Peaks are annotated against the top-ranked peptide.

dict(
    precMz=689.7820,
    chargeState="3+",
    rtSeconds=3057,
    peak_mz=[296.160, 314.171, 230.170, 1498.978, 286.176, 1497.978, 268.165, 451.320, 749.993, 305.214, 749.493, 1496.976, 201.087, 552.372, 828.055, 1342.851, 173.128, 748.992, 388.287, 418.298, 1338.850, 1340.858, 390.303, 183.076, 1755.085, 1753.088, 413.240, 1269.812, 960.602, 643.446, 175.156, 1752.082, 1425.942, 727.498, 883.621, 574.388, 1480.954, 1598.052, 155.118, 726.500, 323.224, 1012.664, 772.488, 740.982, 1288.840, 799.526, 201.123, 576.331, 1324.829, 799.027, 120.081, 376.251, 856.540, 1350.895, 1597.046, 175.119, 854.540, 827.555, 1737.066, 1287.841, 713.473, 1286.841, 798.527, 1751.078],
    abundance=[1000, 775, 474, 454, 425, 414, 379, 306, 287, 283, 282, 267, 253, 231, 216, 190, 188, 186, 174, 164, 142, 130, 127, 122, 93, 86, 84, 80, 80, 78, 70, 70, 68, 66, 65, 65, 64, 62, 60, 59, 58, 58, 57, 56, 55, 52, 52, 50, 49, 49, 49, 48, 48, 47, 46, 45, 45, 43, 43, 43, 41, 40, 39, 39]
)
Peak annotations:
ion	m/z
y1+	451.320
y2+	883.621
y3+	1012.664
y6++	828.055
b2+	201.087
b3+	314.171
b4+	413.240
b2-H2O+	183.076
b3-H2O+	296.160
a3+	286.176
int PLK[+304.2071]	643.446
int PLK[+304.2071]E	772.488
whole tag	305.214
Top candidate: [+42.0106]-ASIVPLK[+304.2071]EK[+304.2071]K[+304.2071] (high)
Molecular formula: C77[13C]21H170N16[15N]6O24
Theoretical neutral mass: 2066.3285 Da
Mass error: -2.1 ppm
Intensity explained: 38%
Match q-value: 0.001
Residues whose order the peaks leave open: A1-S2, P5-K7

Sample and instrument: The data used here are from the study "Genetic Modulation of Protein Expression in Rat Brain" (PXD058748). The sample derives from Rattus norvegicus. Conditions of this sample: material: whole brain. Enzymatic digestion was performed using trypsin. The spectra come from Orbitrap Fusion, and fragmentation was by HCD.